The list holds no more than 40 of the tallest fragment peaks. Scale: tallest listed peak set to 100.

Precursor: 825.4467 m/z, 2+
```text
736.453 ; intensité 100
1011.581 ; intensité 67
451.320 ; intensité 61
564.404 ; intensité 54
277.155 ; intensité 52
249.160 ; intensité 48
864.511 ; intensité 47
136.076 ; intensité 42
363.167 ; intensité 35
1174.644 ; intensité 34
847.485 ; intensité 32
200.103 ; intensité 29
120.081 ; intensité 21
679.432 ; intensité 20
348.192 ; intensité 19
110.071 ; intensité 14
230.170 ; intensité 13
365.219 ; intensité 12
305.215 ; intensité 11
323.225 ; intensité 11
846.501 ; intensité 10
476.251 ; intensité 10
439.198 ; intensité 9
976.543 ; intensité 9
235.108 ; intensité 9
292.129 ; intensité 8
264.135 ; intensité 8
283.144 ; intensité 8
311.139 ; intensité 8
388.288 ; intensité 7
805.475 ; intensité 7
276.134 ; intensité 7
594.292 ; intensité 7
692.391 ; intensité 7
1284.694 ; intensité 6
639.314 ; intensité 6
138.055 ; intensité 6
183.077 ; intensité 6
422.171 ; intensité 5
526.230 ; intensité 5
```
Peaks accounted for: {"y1 +K[TMTpro]": 451.320, "y2 +L": 564.404, "y3 +D": 679.432, "y4 +G": 736.453, "y5 +Q": 864.511, "y6 +F": 1011.581, "y7 +Y": 1174.644, "b2 +LY": 277.155, "b3 +A": 348.192, "b4 +Q": 476.251, "b5 +Y": 639.314, "y5-H2O": 846.501, "y5-NH3": 847.485, "y8-H2O": 1284.694, "a2": 249.160, "int(AQ)": 200.103, "int(YA)": 235.108, "int(QY-CO)": 264.135, "int(FQ)": 276.134, "int(YF-CO)": 283.144, "int(QY)": 292.129, "int(YF)": 311.139, "int(YAQ)": 363.167, "int(QYF)": 439.198, "int(YAQY)": 526.230, "immonium F": 120.081, "immonium Y": 136.076, "whole tag": 305.215}
Ranked matches:
1) LYAQYFQGDLK[TMTpro], probability 99%
Elemental formula: C72[13C]7H117N15[15N]2O21
Calculated monoisotopic mass: 1648.8785 Da
Error: +0.2 ppm
Explained intensity: 88%
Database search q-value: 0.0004
Protein: [Pyruvate dehydrogenase (acetyl-transferring)] kinase isozyme 1, mitochondrial (Pdk1, Q63065)
Position in protein: 362-372
Protein's organism: Rattus norvegicus

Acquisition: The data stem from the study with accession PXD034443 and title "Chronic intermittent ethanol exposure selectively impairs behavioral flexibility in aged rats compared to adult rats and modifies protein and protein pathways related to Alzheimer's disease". Species: Rattus norvegicus. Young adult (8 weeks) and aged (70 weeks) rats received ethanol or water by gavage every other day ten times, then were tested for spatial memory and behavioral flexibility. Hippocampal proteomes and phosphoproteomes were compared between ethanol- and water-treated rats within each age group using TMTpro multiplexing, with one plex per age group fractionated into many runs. Experimental condition: material: hippocampus; time: young adult (8 weeks old at start); tmt mix: ethanol gavage and water gavage rats; fraction: 3. Digested with trypsin. Spectrometer: Q Exactive HF.